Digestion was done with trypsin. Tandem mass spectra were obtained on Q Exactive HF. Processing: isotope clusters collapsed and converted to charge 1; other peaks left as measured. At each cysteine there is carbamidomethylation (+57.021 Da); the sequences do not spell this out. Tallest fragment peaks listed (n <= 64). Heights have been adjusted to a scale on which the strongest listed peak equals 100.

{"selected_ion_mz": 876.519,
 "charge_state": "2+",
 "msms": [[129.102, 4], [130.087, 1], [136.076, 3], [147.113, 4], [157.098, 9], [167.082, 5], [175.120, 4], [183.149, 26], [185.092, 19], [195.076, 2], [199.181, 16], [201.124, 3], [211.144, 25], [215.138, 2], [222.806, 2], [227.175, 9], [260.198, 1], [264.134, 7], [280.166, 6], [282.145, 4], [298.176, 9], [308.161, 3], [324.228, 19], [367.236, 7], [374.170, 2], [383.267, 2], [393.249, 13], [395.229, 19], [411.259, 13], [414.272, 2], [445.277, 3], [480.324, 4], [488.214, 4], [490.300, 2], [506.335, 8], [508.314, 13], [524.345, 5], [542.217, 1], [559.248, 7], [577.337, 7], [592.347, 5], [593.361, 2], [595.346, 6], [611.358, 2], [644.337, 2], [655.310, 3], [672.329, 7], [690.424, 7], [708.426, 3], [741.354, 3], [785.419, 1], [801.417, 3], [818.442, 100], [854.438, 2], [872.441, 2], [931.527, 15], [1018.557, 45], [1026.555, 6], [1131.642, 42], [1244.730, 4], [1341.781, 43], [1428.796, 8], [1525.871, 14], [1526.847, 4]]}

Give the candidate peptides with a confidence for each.
1) LLPSPILSIPEFNAIK - 99%

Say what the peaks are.
y1 (147.113); y2 (260.198); y4 (445.277); y5 (592.347); y7 (818.442); y8 (931.527); y9 (1018.557); y10 (1131.642); y11 (1244.730); y12 (1341.781); y14 (1525.871); b2 (227.175); b3 (324.228); b4 (411.259); b5 (508.314); y1-H2O (129.102); y1-NH3 (130.087); y7-NH3 (801.417); b4-H2O (393.249); b5-H2O (490.300); a2 (199.181); a4 (383.267); internal PS-CO (157.098); internal PS-H2O (167.082); internal LP-CO (183.149); internal PS (185.092); internal LS (201.124); internal LP (211.144); internal PSP-H2O (264.134); internal LPS-H2O (280.166); internal PSP (282.145); internal LPS (298.176); internal PEF (374.170); internal LPSP (395.229); internal PEFN (488.214); internal PILSI (524.345); internal PEFNA (559.248); internal PSPILS (595.346)